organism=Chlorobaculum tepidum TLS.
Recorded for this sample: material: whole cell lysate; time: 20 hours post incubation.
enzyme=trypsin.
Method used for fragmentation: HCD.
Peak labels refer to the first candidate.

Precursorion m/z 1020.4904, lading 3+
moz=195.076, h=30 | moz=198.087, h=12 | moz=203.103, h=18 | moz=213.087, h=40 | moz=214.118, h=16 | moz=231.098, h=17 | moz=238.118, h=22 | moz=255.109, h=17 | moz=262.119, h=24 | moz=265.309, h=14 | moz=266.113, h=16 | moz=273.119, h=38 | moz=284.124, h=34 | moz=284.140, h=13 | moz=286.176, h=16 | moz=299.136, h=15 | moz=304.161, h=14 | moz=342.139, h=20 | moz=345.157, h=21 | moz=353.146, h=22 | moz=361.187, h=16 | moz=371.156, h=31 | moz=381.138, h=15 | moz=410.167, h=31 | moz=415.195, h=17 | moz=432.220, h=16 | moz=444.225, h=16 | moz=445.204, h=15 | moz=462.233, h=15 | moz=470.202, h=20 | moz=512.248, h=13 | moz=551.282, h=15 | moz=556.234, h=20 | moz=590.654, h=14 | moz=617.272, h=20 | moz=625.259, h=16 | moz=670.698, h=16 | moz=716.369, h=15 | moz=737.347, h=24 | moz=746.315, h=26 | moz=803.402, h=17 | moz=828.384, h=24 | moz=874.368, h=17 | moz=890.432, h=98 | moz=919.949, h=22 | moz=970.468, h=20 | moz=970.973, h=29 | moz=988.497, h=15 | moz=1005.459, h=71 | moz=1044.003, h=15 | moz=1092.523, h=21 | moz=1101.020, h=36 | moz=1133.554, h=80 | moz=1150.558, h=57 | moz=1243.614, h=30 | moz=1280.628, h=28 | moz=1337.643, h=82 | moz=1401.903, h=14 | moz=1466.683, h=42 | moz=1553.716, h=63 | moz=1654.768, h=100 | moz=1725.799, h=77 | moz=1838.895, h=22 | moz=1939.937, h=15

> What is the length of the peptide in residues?
The peptide is 29 residues long.

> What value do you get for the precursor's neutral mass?
The neutral mass is 3058.449 Da, from (m/z − 1.00728) × 3.

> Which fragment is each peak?
203.103,a2
213.087,b2-H2O
214.118,internal VN
231.098,b2
255.109,internal SGQ-H2O
262.119,internal NF
273.119,internal SGQ
284.124,b3-H2O
286.176,internal SVV
304.161,y2
361.187,internal VNF
371.156,b4-H2O
415.195,y3-NH3
432.220,y3
462.233,internal VNFT
556.234,b6-H2O
716.369,y6
803.402,y7
890.432,y8
919.949,y17 2+
970.468,y18 2+
970.973,y18 2+ isotope
1005.459,y9
1044.003,y19 2+
1092.523,y20-NH3 2+
1101.020,y20 2+
1133.554,y10
1150.558,y21 2+
1243.614,y23 2+
1280.628,y11
1337.643,y12
1466.683,y13
1553.716,y14
1654.768,y15
1725.799,y16
1838.895,y17
1939.937,y18

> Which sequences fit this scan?
#1 ETASGQSVVNFTLATSEGFKDSSGNLQER	99%